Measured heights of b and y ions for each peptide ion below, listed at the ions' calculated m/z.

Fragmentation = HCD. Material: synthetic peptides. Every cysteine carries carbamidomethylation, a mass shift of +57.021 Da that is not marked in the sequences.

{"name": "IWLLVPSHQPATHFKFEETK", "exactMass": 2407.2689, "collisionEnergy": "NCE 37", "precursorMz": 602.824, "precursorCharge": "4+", "mz": [147.113,248.160,300.171,377.203,413.255,488.249,506.246,533.272,533.935,562.946,583.796,595.297,628.320,653.314,667.841,781.409,800.399,843.915,892.442,928.477,1065.536,1131.589,1334.674], "intensity": [40,30,100,9,19,8,10,4,9,4,5,27,7,23,28,20,12,13,45,15,10,4,54], "label": ["y1","y2","b2","y3","b3","y12+++","y4","y8++","y13+++","y14+++","y9++","y15+++","y16+++","y5","y11++","y6","y13++","y14++","y15++","y7","y8","b19++","y11"]}

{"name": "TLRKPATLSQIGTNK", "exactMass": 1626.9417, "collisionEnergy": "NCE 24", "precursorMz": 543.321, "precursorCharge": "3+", "mz": [147.113,215.139,261.156,330.687,334.216,362.203,371.240,374.203,384.740,419.225,430.745,441.282,484.798,499.335,532.309,548.827,565.314,605.369,633.880,660.367,667.425,684.404,707.412,741.425,747.400,768.473,860.484,881.557,961.531], "intensity": [18,18,12,6,15,6,6,12,32,53,6,85,29,9,56,53,6,47,12,26,21,18,6,26,100,6,29,9,9], "label": ["y1","b2","y2","y6++","b6++","y3","b3","y7++","b7++","y4","y8++","b8++","b9++","b4","y5","b10++","y11++","b11++","b12++","y6","b6","b13++","y13++","b14++","y7","b7","y8","b8","y9"]}

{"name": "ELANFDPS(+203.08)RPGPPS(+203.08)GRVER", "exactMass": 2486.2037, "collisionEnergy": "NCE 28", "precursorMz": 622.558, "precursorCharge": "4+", "mz": [175.119,243.134,314.171,428.214,575.282,599.974,627.826,638.317,687.340,690.309,725.354,749.033,786.728,899.458], "intensity": [7,23,4,2,2,89,11,24,33,4,45,100,2,4], "label": ["y1","b2","b3","b4","b5","y13+++","y10++","y14+++","y15+++","b6","y16+++","y17+++","y18+++","y13++"]}

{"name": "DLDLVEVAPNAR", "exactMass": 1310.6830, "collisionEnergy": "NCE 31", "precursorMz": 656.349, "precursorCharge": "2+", "mz": [175.119,229.118,246.156,344.145,360.199,528.289,556.298,627.357,685.340,756.400,784.409,855.468,968.552,1083.579], "intensity": [6,29,1,93,1,48,11,40,6,100,2,55,9,9], "label": ["y1","b2","y2","b3","y3","y5","b5","y6","b6","y7","b7","y8","y9","y10"]}

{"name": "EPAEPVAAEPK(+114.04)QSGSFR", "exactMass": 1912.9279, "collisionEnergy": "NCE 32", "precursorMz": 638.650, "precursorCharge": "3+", "mz": [175.119,227.103,298.140,322.187,409.219,427.182,462.238,466.241,510.765,553.273,575.286,610.805,623.304,646.323,681.331,694.341,695.857,744.384,765.378,894.420,923.469,1020.522,1149.565,1220.602,1291.639,1390.707], "intensity": [5,4,9,2,1,3,3,11,100,30,3,3,3,8,27,4,3,31,6,4,8,68,12,9,14,1], "label": ["y1","b2","b3","y2","y3","b4","y7++","y4","y8++","y5","y9++","y10++","b6","y11++","y6","b7","y12++","y13++","b8","b9","y7","y8","y9","y10","y11","y12"]}

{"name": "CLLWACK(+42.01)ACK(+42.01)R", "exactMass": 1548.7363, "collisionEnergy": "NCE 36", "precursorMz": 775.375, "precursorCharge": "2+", "mz": [175.119,274.122,345.224,387.206,505.255,573.285,576.292,644.323,746.398,906.428,977.466,1163.545,1276.629], "intensity": [15,77,5,55,10,3,21,5,19,58,100,90,38], "label": ["y1","b2","y2","b3","y3","b4","y4","b5","y5","y6","y7","y8","y9"]}

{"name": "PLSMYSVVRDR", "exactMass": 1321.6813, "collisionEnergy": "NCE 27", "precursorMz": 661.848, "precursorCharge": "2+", "mz": [175.119,211.144,290.146,298.176,429.217,446.247,513.263,545.315,556.779,592.280,613.322,731.416,877.449,894.479,1112.552,1148.577], "intensity": [100,16,8,19,10,4,4,5,26,5,18,6,8,10,8,76], "label": ["y1","b2","y2","b3","b4","y3","y8++","y4","y9++","b5","y10++","y6","b8","y7","y9","b10"]}

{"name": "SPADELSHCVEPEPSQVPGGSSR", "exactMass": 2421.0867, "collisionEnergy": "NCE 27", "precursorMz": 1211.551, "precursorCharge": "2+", "mz": [175.119,349.183,371.156,406.204,500.199,560.279,613.283,659.347,700.315,787.406,837.374,861.897,905.413,961.955,971.490,997.404,1026.476,1083.990,1096.473,1119.508,1197.586,1225.515,1326.628,1425.697,1451.611,1722.786,1763.754,1809.818,1862.823], "intensity": [2,4,4,4,4,100,7,16,7,4,13,9,8,7,46,18,16,7,27,13,83,55,27,16,27,10,6,11,26], "label": ["y1","y3","b4","y4","b5","y6","b6","y7","b7","y8","b8","y16++","y17++","y18++","y10","b9","y19++","y20++","b10","y21++","y12","b11","y13","y14","b13","y16","b16","y17","b17"]}

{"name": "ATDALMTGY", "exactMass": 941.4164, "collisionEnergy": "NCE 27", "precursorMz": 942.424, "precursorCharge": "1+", "mz": [239.103,288.119,340.150,359.156,471.191,472.240,603.281,704.328], "intensity": [15,37,24,100,34,90,41,72], "label": ["y2","b3","y3","b4","y4","b5","b6","b7"]}

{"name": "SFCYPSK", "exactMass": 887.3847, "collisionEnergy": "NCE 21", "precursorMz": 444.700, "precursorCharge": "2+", "mz": [147.113,234.145,235.108,327.649,331.198,395.138,401.184,494.261,654.292,801.360], "intensity": [2,2,28,6,19,7,12,18,100,4], "label": ["y1","y2","b2","y5++","y3","b3","y6++","y4","y5","y6"]}

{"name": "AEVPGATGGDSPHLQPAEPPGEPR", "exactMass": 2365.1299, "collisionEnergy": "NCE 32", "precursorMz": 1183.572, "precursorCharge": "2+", "mz": [175.119,201.087,272.172,300.155,401.214,458.236,525.267,555.289,652.341,664.341,712.868,756.384,781.384,842.408,852.421,855.384,870.919,921.442,942.416,949.474,956.961,985.472,1033.998,1077.532,1083.532,1176.528,1190.616,1289.612,1327.675,1417.671,1424.728,1511.760,1514.723,1585.760,1683.808,1714.803,1740.830,1841.878], "intensity": [2,11,29,4,1,2,2,5,100,2,2,2,5,1,3,1,2,3,3,66,2,1,48,18,6,7,10,8,3,20,11,8,2,1,2,10,3,2], "label": ["y1","b2","y2","b3","y3","y4","b6","y5","y6","y12++","y13++","y14++","y7","y16++","y8","b10","y17++","y18++","b11","y9","y19++","y20++","y21++","y10","y22++","b13","y11","b14","y12","b15","y13","y14","b16","b17","y16","b18","y17","y18"]}

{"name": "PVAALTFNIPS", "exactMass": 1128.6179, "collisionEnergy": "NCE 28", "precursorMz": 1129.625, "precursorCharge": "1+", "mz": [197.128,203.103,268.166,316.187,339.203,452.287,553.334,700.403,814.446,927.530,1024.583], "intensity": [6,6,18,1,51,45,34,19,78,100,2], "label": ["b2","y2","b3","y3","b4","b5","b6","b7","b8","b9","b10"]}